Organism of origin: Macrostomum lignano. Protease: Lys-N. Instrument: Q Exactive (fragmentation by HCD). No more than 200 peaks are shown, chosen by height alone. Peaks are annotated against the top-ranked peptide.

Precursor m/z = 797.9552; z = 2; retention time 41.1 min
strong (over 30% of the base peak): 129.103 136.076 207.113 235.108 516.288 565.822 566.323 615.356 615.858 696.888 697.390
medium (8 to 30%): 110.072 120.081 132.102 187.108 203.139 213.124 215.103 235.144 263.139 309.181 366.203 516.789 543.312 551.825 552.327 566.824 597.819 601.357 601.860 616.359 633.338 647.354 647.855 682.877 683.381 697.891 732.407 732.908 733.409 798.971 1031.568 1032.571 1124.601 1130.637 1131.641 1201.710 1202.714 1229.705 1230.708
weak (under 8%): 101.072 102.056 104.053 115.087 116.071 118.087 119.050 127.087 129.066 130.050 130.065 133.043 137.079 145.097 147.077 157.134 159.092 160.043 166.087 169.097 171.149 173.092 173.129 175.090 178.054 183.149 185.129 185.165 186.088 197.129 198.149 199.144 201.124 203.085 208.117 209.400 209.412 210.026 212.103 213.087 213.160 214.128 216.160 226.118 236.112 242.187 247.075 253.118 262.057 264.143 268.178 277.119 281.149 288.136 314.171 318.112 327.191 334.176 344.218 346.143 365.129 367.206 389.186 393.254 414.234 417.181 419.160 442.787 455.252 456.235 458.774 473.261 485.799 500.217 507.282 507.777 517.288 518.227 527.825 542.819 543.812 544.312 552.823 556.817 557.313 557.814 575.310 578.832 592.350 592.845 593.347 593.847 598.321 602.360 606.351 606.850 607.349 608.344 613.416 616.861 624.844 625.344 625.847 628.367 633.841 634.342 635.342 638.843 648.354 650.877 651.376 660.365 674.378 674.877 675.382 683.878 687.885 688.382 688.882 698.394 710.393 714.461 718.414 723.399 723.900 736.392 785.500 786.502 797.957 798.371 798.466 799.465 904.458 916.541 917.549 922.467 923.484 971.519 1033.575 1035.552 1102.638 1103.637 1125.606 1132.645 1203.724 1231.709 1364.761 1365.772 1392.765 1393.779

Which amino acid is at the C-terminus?
Leucine or isoleucine (L/I)

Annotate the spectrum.
565.822 -> b10++; 615.356 -> b11++; 136.076 -> imm. Y; 566.323 -> b10++ iso1; 615.858 -> b11++ iso1; 235.108 -> YA internal; 516.288 -> b9++; 696.888 -> b12++; 207.113 -> YA-CO internal; 697.390 -> b12++ iso1; 732.407 -> b13++; 1229.705 -> b11+; 1031.568 -> b9+; 732.908 -> b13++ iso1; 203.139 -> y2+; 616.359 -> b11++ iso2; 516.789 -> b9++ iso1; 566.824 -> b10++ iso2; 1230.708 -> b11+ iso1; 1130.637 -> b10+; 1201.710 -> a11+; 263.139 -> VY internal; 235.144 -> VY-CO internal; 697.891 -> b12++ iso2; 366.203 -> y3+; 733.409 -> b13++ iso2; 1032.571 -> b9+ iso1; 132.102 -> y1+; 798.971 -> parent++ iso2; 1131.641 -> b10+ iso1; 187.108 -> DV-CO internal; 1202.714 -> a11+ iso1; 215.103 -> DV internal; 104.053 -> imm. M; 556.817 -> b10-H2O++; 314.171 -> DVV internal; 785.500 -> b7+; 346.143 -> MDV internal; 173.092 -> TA internal; 318.112 -> AMD internal; 1231.709 -> b11+ iso2; 798.466 -> parent++ iso1; 334.176 -> VYA internal; 247.075 -> MD internal; 916.541 -> b8+; 458.774 -> b8++; 171.149 -> VV-CO internal; 606.351 -> b11-H2O++; 137.079 -> imm. Y iso1; 236.112 -> YA internal iso1; 517.288 -> b9++ iso2; 199.144 -> VV internal; 419.160 -> TAMD internal; 606.850 -> b11-H2O++ iso1; 613.416 -> b5+; 1102.638 -> a10+; 1392.765 -> b12+; 201.124 -> TV internal; 714.461 -> b6+; 797.957 -> parent++; 417.181 -> AMDV internal; 1033.575 -> b9+ iso2; 687.885 -> b12-H2O++; 507.777 -> b9-NH3++; 507.282 -> b9-H2O++; 173.129 -> TV-CO internal; 607.349 -> b11-H2O++ iso2; 208.117 -> YA-CO internal iso1; 917.549 -> b8+ iso1; 145.097 -> TA-CO internal; 723.900 -> b13-NH3++; 1203.724 -> a11+ iso2; 1132.645 -> b10+ iso2; 175.090 -> AM-CO internal; 688.382 -> b12-H2O++ iso1; 616.861 -> b11++ iso3; 268.178 -> b2-NH3+; 1393.779 -> b12+ iso1; 786.502 -> b7+ iso1; 367.206 -> y3+ iso1; 698.394 -> b12++ iso3; 799.465 -> parent++ iso3; 1103.637 -> a10+ iso1; 203.085 -> AM internal; 723.399 -> b13-H2O++; 393.254 -> b7++; 688.882 -> b12-H2O++ iso2; 264.143 -> VY internal iso1; 185.129 -> y2-H2O+

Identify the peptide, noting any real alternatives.
KRKTVTAMDVVYAL
Confidence: 0.99

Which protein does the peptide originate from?
Histone H4 (A0A1I8JLE2), residues 71 to 84; it is shared, with other genes numbering 2.

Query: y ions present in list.
y1, y2 and y3.